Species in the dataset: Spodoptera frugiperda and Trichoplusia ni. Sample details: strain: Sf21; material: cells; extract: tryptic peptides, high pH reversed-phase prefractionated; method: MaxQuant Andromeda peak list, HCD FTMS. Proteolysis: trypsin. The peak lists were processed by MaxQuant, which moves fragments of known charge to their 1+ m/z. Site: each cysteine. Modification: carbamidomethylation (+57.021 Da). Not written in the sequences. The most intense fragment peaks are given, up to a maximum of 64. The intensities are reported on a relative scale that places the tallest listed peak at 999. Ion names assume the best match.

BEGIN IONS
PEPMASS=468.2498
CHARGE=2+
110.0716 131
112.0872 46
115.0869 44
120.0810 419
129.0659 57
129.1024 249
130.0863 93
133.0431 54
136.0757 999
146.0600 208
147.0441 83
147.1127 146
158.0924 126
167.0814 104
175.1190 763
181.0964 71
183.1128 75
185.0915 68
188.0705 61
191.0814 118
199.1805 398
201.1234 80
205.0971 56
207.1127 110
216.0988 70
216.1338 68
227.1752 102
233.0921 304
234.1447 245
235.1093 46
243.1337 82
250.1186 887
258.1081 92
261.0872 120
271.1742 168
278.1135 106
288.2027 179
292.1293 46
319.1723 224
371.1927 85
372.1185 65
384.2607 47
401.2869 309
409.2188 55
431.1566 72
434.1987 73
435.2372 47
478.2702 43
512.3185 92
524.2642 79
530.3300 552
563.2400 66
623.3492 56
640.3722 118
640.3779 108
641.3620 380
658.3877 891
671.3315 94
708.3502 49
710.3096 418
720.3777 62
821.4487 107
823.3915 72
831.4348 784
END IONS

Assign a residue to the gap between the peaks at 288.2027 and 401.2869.
Gap of 113.0842 observed, consistent with residue mass 113.0841 for leucine or isoleucine (L/I).

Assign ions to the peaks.
y1 (175.1190); y2 (288.2027); y3 (401.2869); y4 (530.3300); y5 (658.3877); y6 (821.4487); b2 (278.1135); y1-NH3 (158.0924); y2-NH3 (271.1742); y3-NH3 (384.2607); y4-H2O (512.3185); y5-H2O (640.3779); y5-NH3 (641.3620); b2-NH3 (261.0872); a2 (250.1186); LI-CO internal (199.1805); LI internal (227.1752); EL internal (243.1337); QE internal (258.1081); YQ internal (292.1293); QEL internal (371.1927); immonium R-NH3 (112.0872); immonium Y (136.0757)

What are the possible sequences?
NYQELIR - 0.99